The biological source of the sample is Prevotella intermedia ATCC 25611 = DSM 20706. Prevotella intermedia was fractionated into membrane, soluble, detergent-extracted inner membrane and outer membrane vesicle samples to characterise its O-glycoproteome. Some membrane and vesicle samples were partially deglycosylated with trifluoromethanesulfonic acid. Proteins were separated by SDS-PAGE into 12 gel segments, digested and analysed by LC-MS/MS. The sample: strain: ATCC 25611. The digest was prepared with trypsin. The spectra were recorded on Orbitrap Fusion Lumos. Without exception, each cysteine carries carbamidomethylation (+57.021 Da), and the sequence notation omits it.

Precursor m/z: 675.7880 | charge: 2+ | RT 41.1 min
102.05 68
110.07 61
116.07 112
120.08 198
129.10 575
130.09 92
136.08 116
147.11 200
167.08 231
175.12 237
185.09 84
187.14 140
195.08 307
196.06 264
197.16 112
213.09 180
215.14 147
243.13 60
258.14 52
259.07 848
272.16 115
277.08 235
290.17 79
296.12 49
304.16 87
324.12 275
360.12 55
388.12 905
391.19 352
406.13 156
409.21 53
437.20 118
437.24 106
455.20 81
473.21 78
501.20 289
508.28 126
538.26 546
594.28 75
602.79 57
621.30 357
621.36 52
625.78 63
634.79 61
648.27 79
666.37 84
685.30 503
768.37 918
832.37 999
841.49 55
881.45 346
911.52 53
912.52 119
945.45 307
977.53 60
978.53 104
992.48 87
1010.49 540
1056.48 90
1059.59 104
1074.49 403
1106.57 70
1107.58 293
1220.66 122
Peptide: EM(ox)ELFM(ox)FSER
Reliability: near certain
Modified residues: oxidation on M2 and oxidation on M6 | Chemical formula: C58H87N13O20S2 | Calculated mass: 1349.5632 Da | Mass error: -1.3 ppm | Intensity explained: 64% | Cleavages seen: 8 of 9 | Protein's organism: Prevotella intermedia
Peaks accounted for: y6 = 832.37, y6-CH4SO = 768.37, b3-H2O = 388.12, b2-H2O = 259.07, y4 = 538.26, y8-CH4SO = 1010.49, y5 = 685.30, y8 = 1074.49, y5-CH4SO = 621.30, y3 = 391.19, y7-CH4SO = 881.45, y7 = 945.45, b4-H2O = 501.20, y1 = 175.12, b2 = 277.08, immonium F = 120.08, b2-CH4SO = 213.09, b3 = 406.13, int EL-CO = 215.14, y8-H2O = 1056.48, y2 = 304.16, b5-H2O = 648.27, a1 = 102.05, int EL = 243.13